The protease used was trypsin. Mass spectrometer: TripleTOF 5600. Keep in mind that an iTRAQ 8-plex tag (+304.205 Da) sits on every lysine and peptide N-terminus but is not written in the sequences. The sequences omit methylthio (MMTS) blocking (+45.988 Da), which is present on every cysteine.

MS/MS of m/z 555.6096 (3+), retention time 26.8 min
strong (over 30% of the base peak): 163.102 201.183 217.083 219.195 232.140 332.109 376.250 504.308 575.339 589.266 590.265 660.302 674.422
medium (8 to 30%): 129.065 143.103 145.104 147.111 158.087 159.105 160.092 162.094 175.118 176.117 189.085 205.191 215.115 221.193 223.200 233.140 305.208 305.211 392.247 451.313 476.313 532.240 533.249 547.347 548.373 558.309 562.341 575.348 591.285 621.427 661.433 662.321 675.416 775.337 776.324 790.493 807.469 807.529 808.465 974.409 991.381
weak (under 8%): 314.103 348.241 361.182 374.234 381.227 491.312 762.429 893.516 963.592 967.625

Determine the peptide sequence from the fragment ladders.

A neutral mass of 1663.807 Da follows from the precursor at m/z 555.6096 with charge 3+.

Start at 19.018 (water plus a proton) and follow the y series from the C-terminus:
y1 175.118: +156.100 = R
y2 232.140: +57.022 = G
y3 361.182: +129.042 = E
y5 532.240: +171.058 = possibly G + N
y6 589.266: +57.026 = G
y7 660.302: +71.036 = A
y8 775.337: +115.035 = D
From the last y ion up to MH+: 889.48 = an unread stretch

b-ion series, N-terminus onward, starting at 1.007 (a proton):
b1 376.250: +375.243 = A with the terminal +304.21
b2 504.308: +128.058 = Q
b3 575.348: +71.040 = A
b4 674.422: +99.074 = V

Between the cleavages of b 674.422 and y 775.337, by the precursor mass: 216.06 = possibly D + T, or E + S

These steps get as far as AQAV{216.06}DAG{171.058}EGR, leaving the gaps open.

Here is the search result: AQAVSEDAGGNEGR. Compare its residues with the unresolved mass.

Gap 216.06 -> SE (216.075)
Gap 171.058 -> GN (171.064)
Peptide mass: 1663.807 Da (calculated).

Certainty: 99%
Matched peaks: y(1) 175.118; y(2)-NH3 215.115; y(2) 232.140; whole tag 305.211; int. SED 332.109; y(3) 361.182; b(1) 376.250; a(2) 476.313; b(2) 504.308; y(5) 532.240; a(3) 547.347; b(3)-NH3 558.309; b(3) 575.348; y(6) 589.266; y(7) 660.302; b(4) 674.422; y(8) 775.337